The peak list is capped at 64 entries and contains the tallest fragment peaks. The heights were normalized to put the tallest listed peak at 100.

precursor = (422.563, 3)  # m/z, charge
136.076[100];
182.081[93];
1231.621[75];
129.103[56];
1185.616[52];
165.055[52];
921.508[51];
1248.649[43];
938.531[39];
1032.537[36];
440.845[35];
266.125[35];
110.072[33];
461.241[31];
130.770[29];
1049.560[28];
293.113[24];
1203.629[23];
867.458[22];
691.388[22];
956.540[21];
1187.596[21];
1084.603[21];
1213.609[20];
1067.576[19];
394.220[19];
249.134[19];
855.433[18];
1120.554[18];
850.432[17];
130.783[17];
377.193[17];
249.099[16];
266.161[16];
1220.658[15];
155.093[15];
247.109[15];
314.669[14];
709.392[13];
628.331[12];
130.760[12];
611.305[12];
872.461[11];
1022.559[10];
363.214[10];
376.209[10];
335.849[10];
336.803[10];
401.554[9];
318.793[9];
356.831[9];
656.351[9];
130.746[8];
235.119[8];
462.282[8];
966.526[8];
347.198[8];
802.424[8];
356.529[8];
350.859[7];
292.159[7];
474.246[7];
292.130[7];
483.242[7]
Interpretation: KHQPHKVTQY
How sure: almost certain, 99%
Calculated mass: 1264.6677 Da | Explained intensity: 40% | Cleavages seen: 5 of 9 | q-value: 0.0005
Peaks accounted for: immonium H (110.072); immonium Y (136.076); y1 (182.081); b2-17 (249.134); b2 (266.161); y2-18 (292.130); y2-17 (293.113); b5^2 (314.669); internal-PHK (363.214); b3-18 (376.209); b3-17 (377.193); b3 (394.220); internal-PHKV (462.282); b4-17 (474.246); b5-17 (611.305); b5 (628.331); internal-PHKVTQ (691.388); y7-17 (855.433); y7 (872.461); b8-18 (938.531); b8 (956.540); b9-17 (1067.576); b9 (1084.603); y9-17 (1120.554)

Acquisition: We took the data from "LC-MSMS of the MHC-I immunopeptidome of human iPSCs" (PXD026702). Taxonomy: Homo sapiens. The peptides were measured without protease digestion. Which instrument? Q Exactive HF.